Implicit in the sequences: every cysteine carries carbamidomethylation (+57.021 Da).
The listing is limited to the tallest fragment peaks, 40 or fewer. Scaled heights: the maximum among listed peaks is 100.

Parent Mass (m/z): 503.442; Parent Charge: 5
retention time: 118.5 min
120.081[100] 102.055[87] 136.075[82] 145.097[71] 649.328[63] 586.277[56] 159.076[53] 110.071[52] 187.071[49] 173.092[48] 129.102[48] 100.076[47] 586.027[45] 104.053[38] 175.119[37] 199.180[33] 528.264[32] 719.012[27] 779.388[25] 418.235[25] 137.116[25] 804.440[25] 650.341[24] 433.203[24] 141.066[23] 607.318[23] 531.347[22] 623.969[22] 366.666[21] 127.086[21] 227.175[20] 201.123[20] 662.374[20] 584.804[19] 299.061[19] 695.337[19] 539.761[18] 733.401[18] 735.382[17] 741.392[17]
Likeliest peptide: ATGEADVHFETHEDAVAAMLKDR 0.90
Formula: C106H165N31O38S
Intensity explained: 40%
Bond coverage: 8 of 22
Protein: G-rich sequence factor 1 (GRSF1, Q12849)
Position in protein: 439-461
Species: Homo sapiens
Precursor neutral mass: 2512.174 Da
Residues whose order the peaks leave open: A1-T2, G3-E4, D6-V7, H8-V16, A18-L20, K21-D22
Peaks accounted for:
  120.08 immonium F
  102.06 immonium E
  145.10 a2
  110.07 immonium H
  173.09 b2
  104.05 immonium M
  175.12 y1
  719.01 y19+++
  418.24 y3
  804.44 y7
  623.97 y16+++
  695.34 y18+++
  733.40 y6

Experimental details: The sample comes from Homo sapiens. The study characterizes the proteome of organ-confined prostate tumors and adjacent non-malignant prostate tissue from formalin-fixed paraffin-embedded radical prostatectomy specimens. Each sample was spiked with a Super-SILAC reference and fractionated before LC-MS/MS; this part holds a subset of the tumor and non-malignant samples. Conditions of this sample: material: prostate tissue (FFPE radical prostatectomy); extract: whole cell protein extract, SAX fractionated; method: Super-SILAC spike-in reference, Q Exactive. The digestion used trypsin. How were the ions fragmented? By HCD.